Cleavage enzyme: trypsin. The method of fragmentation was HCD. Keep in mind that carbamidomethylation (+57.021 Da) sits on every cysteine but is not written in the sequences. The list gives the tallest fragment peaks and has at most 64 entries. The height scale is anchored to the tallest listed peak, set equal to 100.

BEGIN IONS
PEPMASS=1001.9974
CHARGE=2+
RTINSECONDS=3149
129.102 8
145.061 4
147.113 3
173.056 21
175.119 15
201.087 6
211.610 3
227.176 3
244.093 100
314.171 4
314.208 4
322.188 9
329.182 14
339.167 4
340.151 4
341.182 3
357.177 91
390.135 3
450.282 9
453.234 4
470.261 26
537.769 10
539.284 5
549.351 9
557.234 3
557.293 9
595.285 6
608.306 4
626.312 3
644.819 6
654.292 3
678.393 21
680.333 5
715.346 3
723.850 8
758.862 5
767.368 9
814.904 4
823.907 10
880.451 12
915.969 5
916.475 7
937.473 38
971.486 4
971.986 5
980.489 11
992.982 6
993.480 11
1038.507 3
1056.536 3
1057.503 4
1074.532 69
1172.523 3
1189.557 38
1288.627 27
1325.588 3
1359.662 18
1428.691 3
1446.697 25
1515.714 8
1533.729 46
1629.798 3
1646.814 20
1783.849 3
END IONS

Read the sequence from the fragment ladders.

The precursor at m/z 1001.9974 with charge 2+ has a neutral mass of 2001.980 Da.

The y ions, taken from the C-terminus, build up from water plus a proton (19.018):
y1 175.119: +156.101 = R
y2 322.188: +147.069 = F
y3 450.282: +128.094 = K
y4 549.351: +99.069 = V
y5 678.393: +129.042 = E
y7 880.451: +202.058 = tentatively A + M, or D + S, order unknown
y8 937.473: +57.022 = G
y9 1074.532: +137.059 = H
y10 1189.557: +115.025 = D
y11 1288.627: +99.070 = V
y12 1359.662: +71.035 = A
y13 1446.697: +87.035 = S
y14 1533.729: +87.032 = S
y15 1646.814: +113.085 = L/I
Beyond the last y ion, up to the whole peptide (MH+): 356.17 = a gap of unknown composition

b fragments, read from the N-terminus, starting with one proton (1.007):
b(n) 173.056: +172.049 = tentatively D + G, order unknown
b(n) 244.093: +71.037 = A
b(n) 357.177: +113.084 = L/I
b(n) 470.261: +113.084 = L/I
b(n) 557.293: +87.032 = S
b(n) 1325.588: +768.295 = a gap of unknown composition

These steps get as far as {172.049}ALLSSAVDHG{202.058}EVKFR, leaving the gaps open. Read L as L or I.

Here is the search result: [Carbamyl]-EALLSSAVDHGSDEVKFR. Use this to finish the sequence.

The gap of 172.049 is [Carbamyl]-E, calculated 172.048.
The gap of 202.058 is SD, calculated 202.059.
Calculated mass 2001.976 Da; observed 2001.980 Da.

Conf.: 0.99
Fragment annotation: b2 244.093; b3 357.177; y9 1074.532; y14 1533.729; y8 937.473; y10 1189.557; y11 1288.627; b4 470.261; y13 1446.697; b1 173.056; y5 678.393; y15 1646.814; y12 1359.662; y1 175.119; a3 329.182; y7 880.451; p-NH3++ 993.480; y15++ 823.907; y9++ 537.769; y14++ 767.368; y3 450.282; b5 557.293; y4 549.351; y2 322.188; y13++ 723.850; y14-H2O 1515.714; y17++ M+1 916.475; y11++ 644.819; y10++ 595.285; p-H2O++ 992.982; y17++ 915.969; b5-H2O 539.284; y14-NH3++ 758.862; y12++ 680.333; y9-NH3 1057.503; y15-H2O++ 814.904; b3-H2O 339.167; a1 145.061; int LLS 314.208; b13 1325.588; b6-H2O 626.312; y10-NH3 1172.523; y15-NH3 1629.798; y13-H2O 1428.691; b13-H2O++ 654.292; int LL 227.176